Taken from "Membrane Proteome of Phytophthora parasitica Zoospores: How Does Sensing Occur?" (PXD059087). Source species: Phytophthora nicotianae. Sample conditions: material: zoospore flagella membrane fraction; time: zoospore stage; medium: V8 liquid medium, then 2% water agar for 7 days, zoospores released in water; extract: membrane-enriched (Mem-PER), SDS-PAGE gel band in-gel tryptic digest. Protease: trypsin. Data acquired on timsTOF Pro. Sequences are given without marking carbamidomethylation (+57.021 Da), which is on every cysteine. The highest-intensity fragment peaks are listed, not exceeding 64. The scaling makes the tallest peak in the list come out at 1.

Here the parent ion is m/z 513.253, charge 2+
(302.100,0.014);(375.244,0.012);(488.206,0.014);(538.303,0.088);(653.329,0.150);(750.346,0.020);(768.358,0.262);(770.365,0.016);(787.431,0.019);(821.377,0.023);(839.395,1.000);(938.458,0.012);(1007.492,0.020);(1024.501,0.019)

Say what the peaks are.
ion	m/z
y4	538.303
y5 +D	653.329
y6 +D	768.358
y7 +A	839.395
y8 +V	938.458
b5	488.206
y6-H2O	750.346
y7-H2O	821.377
internal ADD	302.100

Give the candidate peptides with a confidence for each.
* SVADDYSLR	secure, 99%

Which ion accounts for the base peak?
That peak, m/z 839.395, is y7: the last 7 residues (ADDYSLR), charge 1+.

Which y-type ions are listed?
y4, y5, y6, y7 and y8.